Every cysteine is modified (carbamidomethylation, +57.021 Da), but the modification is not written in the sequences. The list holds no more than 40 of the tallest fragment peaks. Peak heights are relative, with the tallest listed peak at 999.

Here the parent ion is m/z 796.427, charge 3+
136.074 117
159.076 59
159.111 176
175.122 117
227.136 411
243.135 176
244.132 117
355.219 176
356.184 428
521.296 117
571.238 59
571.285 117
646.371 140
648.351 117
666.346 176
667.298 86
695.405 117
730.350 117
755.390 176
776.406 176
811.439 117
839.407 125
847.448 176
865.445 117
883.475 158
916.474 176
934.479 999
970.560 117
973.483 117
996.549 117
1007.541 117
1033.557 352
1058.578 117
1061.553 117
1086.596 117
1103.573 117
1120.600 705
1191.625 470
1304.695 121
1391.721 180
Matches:
  [Acetyl]-ALEQSLAQLSLASVSAENALTTK	confident
Elemental formula: C102H175N27O38 | Calculated monoisotopic mass: 2386.2591 Da | Matched intensity: 65% | Backbone bonds with an ion: 11 of 22 | Neutral mass: 2386.259 Da | Stretches of unproven order: A1-L2, Q4-A7, Q8-L9, E17-K23
Peaks accounted for:
776.41  y7
847.45  y8
934.48  y9
1033.56  y10
1120.60  y11
1191.63  y12
1304.70  y13
1391.72  y14
227.14  b2
356.18  b3
755.39  b7
996.55  b9
916.47  y9-H2O
1103.57  y11-NH3
1007.54  y20-H2O++
666.35  b6-H2O
865.45  b8-H2O
159.08  int AS

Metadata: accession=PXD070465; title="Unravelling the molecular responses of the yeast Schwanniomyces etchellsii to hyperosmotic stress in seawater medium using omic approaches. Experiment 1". Conditions of this sample: organism: Schwanniomyces etchellsii; strain: CECT 11406; material: yeast cells. Digest: trypsin. Spectra were acquired on TripleTOF 6600+.